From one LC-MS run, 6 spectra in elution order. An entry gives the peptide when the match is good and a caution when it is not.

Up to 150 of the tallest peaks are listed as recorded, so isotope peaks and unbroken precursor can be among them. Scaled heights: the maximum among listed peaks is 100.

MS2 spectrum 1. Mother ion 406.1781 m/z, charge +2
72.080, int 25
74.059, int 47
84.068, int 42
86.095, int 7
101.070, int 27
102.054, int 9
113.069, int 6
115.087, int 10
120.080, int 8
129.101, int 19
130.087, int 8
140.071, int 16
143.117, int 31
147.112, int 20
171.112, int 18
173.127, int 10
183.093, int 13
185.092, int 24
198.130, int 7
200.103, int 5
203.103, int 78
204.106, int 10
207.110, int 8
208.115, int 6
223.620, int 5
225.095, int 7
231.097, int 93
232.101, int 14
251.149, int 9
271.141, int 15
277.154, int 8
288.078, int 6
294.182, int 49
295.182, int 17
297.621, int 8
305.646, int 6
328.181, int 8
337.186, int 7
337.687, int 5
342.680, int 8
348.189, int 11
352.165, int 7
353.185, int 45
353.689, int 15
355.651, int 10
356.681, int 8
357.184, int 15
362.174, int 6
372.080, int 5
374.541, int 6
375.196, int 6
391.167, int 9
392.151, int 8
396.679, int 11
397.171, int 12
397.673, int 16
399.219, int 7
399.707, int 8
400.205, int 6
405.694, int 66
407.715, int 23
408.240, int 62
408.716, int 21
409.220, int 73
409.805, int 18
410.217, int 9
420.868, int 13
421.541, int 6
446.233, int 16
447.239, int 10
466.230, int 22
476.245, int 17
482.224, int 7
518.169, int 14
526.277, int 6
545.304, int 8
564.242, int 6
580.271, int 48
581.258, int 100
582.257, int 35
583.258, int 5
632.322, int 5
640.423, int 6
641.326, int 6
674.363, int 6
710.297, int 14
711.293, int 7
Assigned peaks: 147.11 y1 +K, 294.18 y2 +F, 466.23 y4 +GD, 581.26 y5 +N[Deamidated], 710.30 y6 +E, 355.65 y6²⁺, 231.10 b2 +TE, 518.17 b5 +N[Deamidated]GD, 129.10 y1-H2O, 130.09 y1-NH3, 277.15 y2-NH3, 74.06 a1, 203.10 a2, 397.17 p-H2O²⁺, 102.05 imm(E), 120.08 imm(F), 204.11 a2 13C, 232.10 b2 13C, 295.18 y2 13C, 582.26 y5 13C, 583.26 y5 13C2
Candidate sequences:
* TEN[Deamidated]GDFK | 0.98
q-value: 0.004
From protein: Competence protein ComEA helix-hairpin-helix repeat protein (MEALZ_0383, G4SXM8)
Species: Methylotuvimicrobium alcaliphilum
Order not shown by the fragments: G4-D5

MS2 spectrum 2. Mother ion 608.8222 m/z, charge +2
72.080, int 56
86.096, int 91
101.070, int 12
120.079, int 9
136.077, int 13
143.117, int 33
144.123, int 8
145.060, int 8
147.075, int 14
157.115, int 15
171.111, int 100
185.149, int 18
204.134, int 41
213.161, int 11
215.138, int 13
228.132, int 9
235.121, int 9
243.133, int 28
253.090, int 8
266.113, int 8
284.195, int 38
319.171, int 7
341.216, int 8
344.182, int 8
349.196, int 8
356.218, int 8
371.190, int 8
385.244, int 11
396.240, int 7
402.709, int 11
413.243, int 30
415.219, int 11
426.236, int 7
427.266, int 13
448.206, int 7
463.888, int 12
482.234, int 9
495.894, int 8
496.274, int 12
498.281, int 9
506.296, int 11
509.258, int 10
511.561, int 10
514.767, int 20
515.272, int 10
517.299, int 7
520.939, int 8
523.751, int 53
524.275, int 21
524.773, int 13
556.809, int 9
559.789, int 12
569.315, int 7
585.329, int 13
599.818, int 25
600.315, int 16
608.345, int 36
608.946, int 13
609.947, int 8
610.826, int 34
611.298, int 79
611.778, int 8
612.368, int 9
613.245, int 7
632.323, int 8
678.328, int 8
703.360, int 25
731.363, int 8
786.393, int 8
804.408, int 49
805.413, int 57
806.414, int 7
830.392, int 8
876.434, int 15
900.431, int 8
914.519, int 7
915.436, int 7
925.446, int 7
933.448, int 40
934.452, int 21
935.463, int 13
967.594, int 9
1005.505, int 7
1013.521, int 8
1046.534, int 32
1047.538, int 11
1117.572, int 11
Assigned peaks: 204.13 y2 +GK, 517.30 y5 +EAL, 632.32 y6 +D, 703.36 y7 +A, 804.41 y8 +T, 402.71 y8²⁺, 933.45 y9 +E, 1046.53 y10 +L, 1117.57 y11 +A, 171.11 b2 +VA, 284.20 b3 +L, 413.24 b4 +E, 585.33 b6 +TA, 900.43 b9 +DEA, 1013.52 b10 +L, 786.39 y8-H2O, 915.44 y9-H2O, 514.77 y10-H2O²⁺, 496.27 b5-H2O, 143.12 a2, 385.24 a4, 599.82 p-H2O²⁺, 215.14 internal-LE-CO, 243.13 internal-LE, 344.18 internal-LET, 371.19 internal-EALG, 415.22 internal-ALET, 72.08 imm(V), 86.10 imm(L/I), 144.12 a2 13C, 515.27 y10-H2O²⁺ 13C, 600.32 p-H2O²⁺ 13C, 934.45 y9 13C, 935.46 y9 13C2, 1047.54 y10 13C
Candidate sequences:
* VALETADEALGK | 0.99
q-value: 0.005
From protein: Elongation factor Ts (tsf, G4T1V3)
Species: Methylotuvimicrobium alcaliphilum
Order not shown by the fragments: E8-A9, G11-K12

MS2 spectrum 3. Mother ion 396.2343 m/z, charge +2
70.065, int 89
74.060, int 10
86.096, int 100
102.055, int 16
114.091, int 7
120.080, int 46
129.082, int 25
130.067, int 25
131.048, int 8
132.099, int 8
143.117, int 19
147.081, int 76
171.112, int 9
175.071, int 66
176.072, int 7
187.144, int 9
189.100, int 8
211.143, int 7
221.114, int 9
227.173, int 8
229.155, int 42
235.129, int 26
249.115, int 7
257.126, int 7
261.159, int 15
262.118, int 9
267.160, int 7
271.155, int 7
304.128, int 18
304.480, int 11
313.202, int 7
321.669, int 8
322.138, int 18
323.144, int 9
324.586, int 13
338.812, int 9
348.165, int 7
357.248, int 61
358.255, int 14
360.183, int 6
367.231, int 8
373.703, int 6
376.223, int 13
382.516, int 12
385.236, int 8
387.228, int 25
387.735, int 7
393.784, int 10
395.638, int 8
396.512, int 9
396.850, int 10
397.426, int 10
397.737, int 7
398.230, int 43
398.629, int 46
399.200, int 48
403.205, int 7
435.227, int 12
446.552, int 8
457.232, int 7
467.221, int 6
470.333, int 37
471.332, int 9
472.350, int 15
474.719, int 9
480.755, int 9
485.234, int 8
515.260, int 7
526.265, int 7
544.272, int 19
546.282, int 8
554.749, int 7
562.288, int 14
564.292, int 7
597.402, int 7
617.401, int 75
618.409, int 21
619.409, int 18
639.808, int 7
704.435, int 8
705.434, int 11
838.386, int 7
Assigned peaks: 357.25 y3 +PLK, 470.33 y4 +L, 617.40 y5 +F, 704.44 y6 +S, 175.07 b2 +SS, 322.14 b3 +F, 435.23 b4 +L, 304.13 b3-H2O, 387.23 p-H2O²⁺, 211.14 internal-LP, 261.16 internal-FL, 70.07 imm(P), 86.10 imm(L/I), 120.08 imm(F), 323.14 b3 13C, 358.26 y3 13C, 471.33 y4 13C, 618.41 y5 13C, 619.41 y5 13C2
Candidate sequences:
* SSFLPLK | 0.85
* another sequence or form | 0.15
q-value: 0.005
From protein: Protein translocase subunit SecY (secY, G4STJ8)
Species: Methylotuvimicrobium alcaliphilum
Order not shown by the fragments: P5-K7

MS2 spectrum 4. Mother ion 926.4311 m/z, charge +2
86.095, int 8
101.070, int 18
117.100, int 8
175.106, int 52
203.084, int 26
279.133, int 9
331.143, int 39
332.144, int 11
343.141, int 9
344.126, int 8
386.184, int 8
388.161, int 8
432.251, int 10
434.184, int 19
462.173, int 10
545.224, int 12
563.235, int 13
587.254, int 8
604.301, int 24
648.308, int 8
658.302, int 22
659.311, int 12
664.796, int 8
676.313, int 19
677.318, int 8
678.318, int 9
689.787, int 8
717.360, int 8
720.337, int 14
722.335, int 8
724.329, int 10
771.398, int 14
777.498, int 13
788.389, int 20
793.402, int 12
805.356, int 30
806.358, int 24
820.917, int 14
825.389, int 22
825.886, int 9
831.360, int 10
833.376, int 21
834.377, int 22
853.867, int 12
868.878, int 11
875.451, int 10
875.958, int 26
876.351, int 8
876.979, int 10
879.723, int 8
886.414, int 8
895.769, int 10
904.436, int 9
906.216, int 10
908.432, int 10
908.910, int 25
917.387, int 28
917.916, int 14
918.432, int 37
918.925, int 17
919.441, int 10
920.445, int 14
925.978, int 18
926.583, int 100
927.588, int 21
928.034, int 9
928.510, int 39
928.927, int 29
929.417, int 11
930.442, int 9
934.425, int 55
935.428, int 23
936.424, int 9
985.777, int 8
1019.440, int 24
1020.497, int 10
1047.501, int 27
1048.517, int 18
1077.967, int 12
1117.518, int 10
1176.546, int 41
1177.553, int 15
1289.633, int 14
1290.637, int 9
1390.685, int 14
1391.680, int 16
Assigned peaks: 432.25 y4, 604.30 y6 +GD, 833.38 y8 +NN[Deamidated], 934.43 y9 +T, 1047.50 y10 +I, 1176.55 y11 +E, 1289.63 y12 +L, 1390.69 y13 +T, 825.39 y15²⁺ +QM, 203.08 b2 +AM, 331.14 b3 +Q, 563.24 b5 +MT, 676.31 b6 +L, 805.36 b7 +E, 918.43 b8 +I, 917.39 y9-NH3, 545.22 b5-H2O, 658.30 b6-H2O, 917.92 p-NH3²⁺, 86.10 imm(L/I), 101.07 imm(Q), 332.14 b3 13C, 659.31 b6-H2O 13C, 677.32 b6 13C, 806.36 b7 13C, 825.89 y15²⁺ 13C, 834.38 y8 13C, 919.44 b8 13C, 935.43 y9 13C, 936.42 y9 13C2, 1177.55 y11 13C, 1290.64 y12 13C, 1391.68 y13 13C
Candidate sequences:
* AMQMTLEITNN[Deamidated]GDSAVR | 0.95
From protein: Particulate methane monooxygenase, B subunit (pmoB, G4SZ64)
Species: Methylotuvimicrobium alcaliphilum
Order not shown by the fragments: A1-M2, N10-N11, G12-D13, S14-R17

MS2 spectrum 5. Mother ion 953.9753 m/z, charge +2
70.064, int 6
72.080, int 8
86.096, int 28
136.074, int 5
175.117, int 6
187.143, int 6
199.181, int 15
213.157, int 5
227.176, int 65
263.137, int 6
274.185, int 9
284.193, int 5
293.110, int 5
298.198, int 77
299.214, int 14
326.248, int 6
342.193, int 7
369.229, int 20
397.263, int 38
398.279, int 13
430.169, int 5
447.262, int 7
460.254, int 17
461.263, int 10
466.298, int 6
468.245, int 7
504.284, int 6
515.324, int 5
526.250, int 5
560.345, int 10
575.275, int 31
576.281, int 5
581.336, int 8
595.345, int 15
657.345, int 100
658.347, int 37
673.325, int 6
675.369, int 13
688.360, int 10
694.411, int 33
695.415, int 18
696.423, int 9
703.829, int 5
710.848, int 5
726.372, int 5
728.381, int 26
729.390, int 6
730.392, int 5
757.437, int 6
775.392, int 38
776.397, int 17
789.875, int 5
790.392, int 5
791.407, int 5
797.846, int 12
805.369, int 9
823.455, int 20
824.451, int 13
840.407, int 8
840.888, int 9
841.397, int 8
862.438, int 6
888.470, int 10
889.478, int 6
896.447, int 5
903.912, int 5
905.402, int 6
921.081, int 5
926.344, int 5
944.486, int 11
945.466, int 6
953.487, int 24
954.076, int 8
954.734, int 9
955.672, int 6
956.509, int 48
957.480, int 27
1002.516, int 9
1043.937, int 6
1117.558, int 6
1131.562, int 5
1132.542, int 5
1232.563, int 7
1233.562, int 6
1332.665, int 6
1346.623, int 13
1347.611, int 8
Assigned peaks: 175.12 y1 +R, 274.19 y2 +V, 460.25 y4 +GE, 575.28 y5 +D, 688.36 y6 +I, 775.39 y7 +S, 888.47 y8 +I, 1002.52 y9 +N, 1117.56 y10 +N[Deamidated], 1232.56 y11 +D, 805.37 y14²⁺ +VYD, 840.89 y15²⁺ +A, 227.18 b2 +LI, 560.35 b5 +AVY, 675.37 b6 +D, 790.39 b7 +D, 1132.54 b10 +N[Deamidated]NI, 1332.67 b12 +SI, 199.18 a2, 945.47 p-NH3²⁺, 284.19 internal-IAV, 447.26 internal-IAVY, 72.08 imm(V), 86.10 imm(L/I), 136.07 imm(Y), 576.28 y5 13C, 776.40 y7 13C, 841.40 y15²⁺ 13C, 889.48 y8 13C, 1233.56 y11 13C
Candidate sequences:
* LIAVYDDN[Deamidated]NISIDGEVR | 0.60
* LIAVYDDNNISIDGEVR isolated at M+1 | 0.35
From protein: Transketolase (tkt, G4T0K3)
Species: Methylotuvimicrobium alcaliphilum

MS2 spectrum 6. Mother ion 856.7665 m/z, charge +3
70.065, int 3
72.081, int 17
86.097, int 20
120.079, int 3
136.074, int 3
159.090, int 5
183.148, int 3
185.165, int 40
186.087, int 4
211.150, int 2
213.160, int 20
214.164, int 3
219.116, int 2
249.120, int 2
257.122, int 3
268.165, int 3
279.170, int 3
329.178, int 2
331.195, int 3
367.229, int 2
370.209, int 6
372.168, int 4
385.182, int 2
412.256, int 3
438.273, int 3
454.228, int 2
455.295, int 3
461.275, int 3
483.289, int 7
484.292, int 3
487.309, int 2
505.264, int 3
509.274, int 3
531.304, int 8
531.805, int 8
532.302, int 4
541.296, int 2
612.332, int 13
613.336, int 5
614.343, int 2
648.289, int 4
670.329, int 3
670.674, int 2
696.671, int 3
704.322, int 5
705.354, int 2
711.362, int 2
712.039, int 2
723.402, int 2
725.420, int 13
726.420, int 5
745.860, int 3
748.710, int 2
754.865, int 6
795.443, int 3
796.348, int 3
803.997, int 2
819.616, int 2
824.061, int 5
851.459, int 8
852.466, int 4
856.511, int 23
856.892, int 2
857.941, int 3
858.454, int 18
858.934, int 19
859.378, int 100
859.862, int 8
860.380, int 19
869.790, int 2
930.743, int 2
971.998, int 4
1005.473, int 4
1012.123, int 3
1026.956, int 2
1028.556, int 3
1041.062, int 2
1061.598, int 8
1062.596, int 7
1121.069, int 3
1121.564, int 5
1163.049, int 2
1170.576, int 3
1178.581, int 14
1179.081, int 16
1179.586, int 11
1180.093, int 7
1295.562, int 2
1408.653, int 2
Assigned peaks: 509.27 y5, 723.40 y7 +TI, 851.46 y9 +GA, 1061.60 y11 +PL, 531.30 y11²⁺, 1121.07 y23²⁺, 1178.58 y24²⁺ +N[Deamidated], 213.16 b2 +VI, 185.17 a2, 257.12 internal-AGQ, 268.17 internal-PLG, 370.21 internal-LAGQ, 70.07 imm(P), 72.08 imm(V), 86.10 imm(L/I), 120.08 imm(F), 214.16 b2 13C, 531.81 y11²⁺ 13C, 532.30 y11²⁺ 13C2, 852.47 y9 13C, 1062.60 y11 13C, 1121.56 y23²⁺ 13C, 1179.08 y24²⁺ 13C, 1179.59 y24²⁺ 13C2, 1180.09 y24²⁺ 13C3
Candidate sequences:
* VIN[Deamidated]GELDGAHMLAGQPLGATIGFGTK | 0.35
* VINGELDGAHMLAGQ[Deamidated]PLGATIGFGTK | 0.25
* another sequence or form | 0.40

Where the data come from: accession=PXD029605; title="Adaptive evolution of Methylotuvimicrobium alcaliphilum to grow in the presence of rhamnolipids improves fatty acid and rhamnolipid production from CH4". This sample is of Methylotuvimicrobium alcaliphilum 20Z origin. Recorded for this sample: material: cells; medium: Pi medium with methane. The sample was digested using trypsin. Mass spectrometer used: 6550 iFunnel Q-TOF LC/MS.